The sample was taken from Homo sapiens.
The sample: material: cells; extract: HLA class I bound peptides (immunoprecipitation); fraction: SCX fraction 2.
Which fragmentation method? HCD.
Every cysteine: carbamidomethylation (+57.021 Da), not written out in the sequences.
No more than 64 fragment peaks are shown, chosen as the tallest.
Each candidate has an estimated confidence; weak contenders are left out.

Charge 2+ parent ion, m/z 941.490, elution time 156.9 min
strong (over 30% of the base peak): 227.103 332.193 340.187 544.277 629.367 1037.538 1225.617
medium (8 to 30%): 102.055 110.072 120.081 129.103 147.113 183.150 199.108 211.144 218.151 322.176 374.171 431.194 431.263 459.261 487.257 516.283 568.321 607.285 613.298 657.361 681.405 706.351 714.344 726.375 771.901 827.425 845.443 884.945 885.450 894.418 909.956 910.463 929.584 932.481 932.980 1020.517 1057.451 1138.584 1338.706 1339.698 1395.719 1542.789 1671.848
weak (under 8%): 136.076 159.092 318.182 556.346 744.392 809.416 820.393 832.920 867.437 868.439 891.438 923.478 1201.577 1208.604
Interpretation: LPQ(deam)FGISTPGSDLHVNAK
Match probability: 99%
Cleavages seen: 14 of 17 | From protein: Neuroblast differentiation-associated protein AHNAK (AHNAK, Q09666) | Organism: Homo sapiens
Annotation: imm. H at 110.072 | imm. F at 120.081 | y1-H2O at 129.103 | y1 at 147.113 | a2 at 183.150 | internal TP at 199.108 | b2 at 211.144 | y2 at 218.151 | internal PQ(deam) at 227.103 | internal FGI at 318.182 | b3-H2O at 322.176 | y3 at 332.193 | b3 at 340.187 | internal PQ(deam)F at 374.171 | internal PQ(deam)FG at 431.194 | y4 at 431.263 | a4 at 459.261 | b4 at 487.257 | a5 at 516.283 | b5 at 544.277 | y5 at 568.321 | internal PGSDLH at 607.285 | a6 at 629.367 | b6 at 657.361 | y6 at 681.405 | b7 at 744.392 | y15++ at 771.901 | b8-H2O at 827.425 | b16++ at 832.920 | b8 at 845.443 | b17++ at 868.439 | y17++ at 884.945 | y17++ 13C at 885.450 | precursor-H2O++ at 932.481 | precursor-NH3++ at 932.980 | y10-NH3 at 1020.517 | y10 at 1037.538 | y11 at 1138.584 | b12 at 1201.577 | y12-NH3 at 1208.604 | y12 at 1225.617 | y13 at 1338.706 | y13 13C at 1339.698 | y14 at 1395.719 | y15 at 1542.789 | y16 at 1671.848